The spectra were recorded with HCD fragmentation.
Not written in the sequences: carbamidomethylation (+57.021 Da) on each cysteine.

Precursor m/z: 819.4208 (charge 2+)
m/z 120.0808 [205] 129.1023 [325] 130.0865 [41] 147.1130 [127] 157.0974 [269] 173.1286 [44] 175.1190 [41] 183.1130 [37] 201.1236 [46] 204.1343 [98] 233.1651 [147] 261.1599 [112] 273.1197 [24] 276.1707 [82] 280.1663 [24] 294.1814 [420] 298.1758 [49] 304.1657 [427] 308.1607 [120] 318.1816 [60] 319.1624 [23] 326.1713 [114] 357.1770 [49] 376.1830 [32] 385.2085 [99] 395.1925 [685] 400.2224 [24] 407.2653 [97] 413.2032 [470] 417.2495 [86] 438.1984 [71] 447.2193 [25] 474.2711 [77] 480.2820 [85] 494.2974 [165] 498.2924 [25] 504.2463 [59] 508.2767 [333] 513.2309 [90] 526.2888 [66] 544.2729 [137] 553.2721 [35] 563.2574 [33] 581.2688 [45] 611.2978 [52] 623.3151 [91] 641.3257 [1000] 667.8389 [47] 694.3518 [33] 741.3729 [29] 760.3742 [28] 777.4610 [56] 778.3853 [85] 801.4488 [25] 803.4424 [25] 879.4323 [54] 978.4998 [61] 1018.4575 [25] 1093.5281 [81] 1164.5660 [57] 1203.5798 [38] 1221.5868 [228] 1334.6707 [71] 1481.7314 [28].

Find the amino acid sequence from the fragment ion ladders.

The 2+ precursor ion, m/z 819.4208, has neutral mass 1636.827 Da.

The y ladder begins at 19.018 (water plus a proton) and is read from the C-terminus:
y1 147.1130: +128.0952 = K
y2 204.1343: +57.0213 = G
y3 319.1624: +115.0281 = D
y4 376.1830: +57.0206 = G
y5 447.2193: +71.0363 = A
y6 544.2729: +97.0536 = P
y7 641.3257: +97.0528 = P
y8 778.3853: +137.0596 = H
y9 879.4323: +101.0470 = T
y10 978.4998: +99.0675 = V
y11 1093.5281: +115.0283 = D
y12 1164.5660: +71.0379 = A
y13 1221.5868: +57.0208 = G
y14 1334.6707: +113.0839 = L/I
y15 1481.7314: +147.0607 = F
Subtract the last y ion from the whole peptide (MH+): 156.10 = a gap that could be R, or G + V

b series | from N-terminus | start H+ (1.007):
b? 157.0974: +156.0901 = a gap that could be R, or G + V
b? 304.1657: +147.0683 = F
b? 417.2495: +113.0838 = L/I
b? 474.2711: +57.0216 = G

Reading, N- to C-terminus: (156.0901 Da)FLGADVTHPPAGDGK (unresolved stretches are given as masses). Read L as L or I.

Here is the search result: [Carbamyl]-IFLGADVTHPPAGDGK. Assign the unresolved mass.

156.0901 Da is [Carbamyl]-I, whose residues add up to 156.090.
Peptide mass: 1636.821 Da (calculated).

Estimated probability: 0.99
Fragment assignments: 641.3257 (y7), 304.1657 (b2), 129.1023 (a1), 157.0974 (b1), 1221.5868 (y13), 120.0808 (F immonium), 233.1651 (int(FL-CO)), 544.2729 (y6), 147.1130 (y1), 261.1599 (int(FL)), 204.1343 (y2), 623.3151 (y7-H2O), 417.2495 (b3), 778.3853 (y8), 276.1707 (a2), 1093.5281 (y11), 474.2711 (b4), 438.1984 (int(PPAGD)), 1334.6707 (y14), 978.4998 (y10), 318.1816 (int(FLG)), 1164.5660 (y12), 879.4323 (y9), 611.2978 (y13²⁺), 357.1770 (int(LGAD)), 667.8389 (y14²⁺), 201.1236 (int(VT)), 173.1286 (int(VT-CO)), 130.0865 (y1-NH3), 1203.5798 (y13-H2O), 183.1130 (int(VT-H2O)), 376.1830 (y4), 741.3729 (y15²⁺), 760.3742 (y8-H2O), 1481.7314 (y15), 447.2193 (y5), 319.1624 (y3)